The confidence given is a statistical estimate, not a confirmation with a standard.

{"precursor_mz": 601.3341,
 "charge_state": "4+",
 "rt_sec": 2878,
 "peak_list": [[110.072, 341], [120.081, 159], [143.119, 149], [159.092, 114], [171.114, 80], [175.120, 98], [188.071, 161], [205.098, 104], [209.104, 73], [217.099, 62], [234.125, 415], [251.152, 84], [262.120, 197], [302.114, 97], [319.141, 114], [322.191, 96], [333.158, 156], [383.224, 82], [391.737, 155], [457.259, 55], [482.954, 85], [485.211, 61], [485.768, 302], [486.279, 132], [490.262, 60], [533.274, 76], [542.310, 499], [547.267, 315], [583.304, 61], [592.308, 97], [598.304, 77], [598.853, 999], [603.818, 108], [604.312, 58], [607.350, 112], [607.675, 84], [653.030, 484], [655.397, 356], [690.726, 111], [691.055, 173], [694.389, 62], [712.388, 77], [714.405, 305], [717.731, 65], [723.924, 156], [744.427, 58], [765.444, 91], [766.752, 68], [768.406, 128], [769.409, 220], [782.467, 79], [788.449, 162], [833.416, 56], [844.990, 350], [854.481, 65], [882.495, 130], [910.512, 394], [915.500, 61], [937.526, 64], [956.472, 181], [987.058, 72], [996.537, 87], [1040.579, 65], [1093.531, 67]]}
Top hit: NFALHMLEHILLGMPGSPLRR
Posterior probability: 0.99
PTMs: none | Theoretical neutral mass: 2401.2875 Da | Precursor mass error: +8.2 ppm | Share of listed intensity explained: 75% | Bonds covered: 15 of 20 | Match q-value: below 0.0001 | From protein: Peptidase, M16 family (DVU_0941, Q72DI8)
Matched peaks: {"y1": 175.120, "y7": 782.467, "y7++": 391.737, "y8++": 457.259, "y9++": 485.768, "y10++": 542.310, "y11++": 598.853, "y12++": 655.397, "y13++": 723.924, "y13+++": 482.954, "y14++": 788.449, "y15++": 844.990, "y16++": 910.512, "y16+++": 607.350, "y17+++": 653.030, "y18+++": 690.726, "y19+++": 714.405, "b2": 262.120, "b3": 333.158, "b5": 583.304, "b8": 956.472, "b9": 1093.531, "b9++": 547.267, "b10++": 603.818, "b16+++": 592.308, "y7-NH3": 765.444, "y7-NH3++": 383.224, "a2": 234.125, "int. LG-CO": 143.119, "int. LG": 171.114, "int. LH": 251.152, "int. ALH": 322.191, "imm(H)": 110.072, "imm(F)": 120.081, "y18+++ isotope": 691.055}

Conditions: The study covers Nitratidesulfovibrio vulgaris str. Hildenborough and Methanococcus maripaludis S2. Digestion was done with trypsin. The fragmentation method was HCD, and the measurements were made on Orbitrap Exploris 480.